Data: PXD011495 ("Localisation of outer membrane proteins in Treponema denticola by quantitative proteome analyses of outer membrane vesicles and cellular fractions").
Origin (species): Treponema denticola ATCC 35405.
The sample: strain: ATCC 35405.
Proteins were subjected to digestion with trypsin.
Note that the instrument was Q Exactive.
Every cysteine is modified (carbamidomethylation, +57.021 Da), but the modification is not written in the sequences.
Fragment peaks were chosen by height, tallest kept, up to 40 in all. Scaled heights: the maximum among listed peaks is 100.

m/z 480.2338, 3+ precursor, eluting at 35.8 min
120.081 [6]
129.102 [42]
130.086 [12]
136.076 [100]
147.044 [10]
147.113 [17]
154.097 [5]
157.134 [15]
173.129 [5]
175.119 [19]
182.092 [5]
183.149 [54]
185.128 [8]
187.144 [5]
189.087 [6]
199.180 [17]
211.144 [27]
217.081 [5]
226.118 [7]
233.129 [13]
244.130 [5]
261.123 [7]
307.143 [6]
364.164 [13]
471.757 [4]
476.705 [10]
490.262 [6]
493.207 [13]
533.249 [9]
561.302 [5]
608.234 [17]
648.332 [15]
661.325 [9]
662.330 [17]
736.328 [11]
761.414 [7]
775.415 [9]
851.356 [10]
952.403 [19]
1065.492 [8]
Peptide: YPIITDKDEGCK, 99%
Modified residues: only the fixed ones; Chemical formula: C62H99N15O22S; Precursor mass error: -1.0 ppm; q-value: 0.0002; Protein: ornithine decarboxylase (TDE_1109, Q73NP3); Neutral mass: 1437.680 Da
Annotated peaks: y(1)-H2O = 129.102 | y(1)-NH3 = 130.086 | Imm-Y = 136.076 | y(1) = 147.113 | internal PI-CO = 183.149 | internal TD-CO = 189.087 | internal PI = 211.144 | internal TD = 217.081 | a(2) = 233.129 | internal DK = 244.130 | b(2) = 261.123 | y(2) = 307.143 | y(3) = 364.164 | y(8)^2+ = 476.705 | y(4) = 493.207 | y(9)^2+ = 533.249 | y(5) = 608.234 | y(6) = 736.328 | y(7) = 851.356 | y(8) = 952.403 | y(9) = 1065.492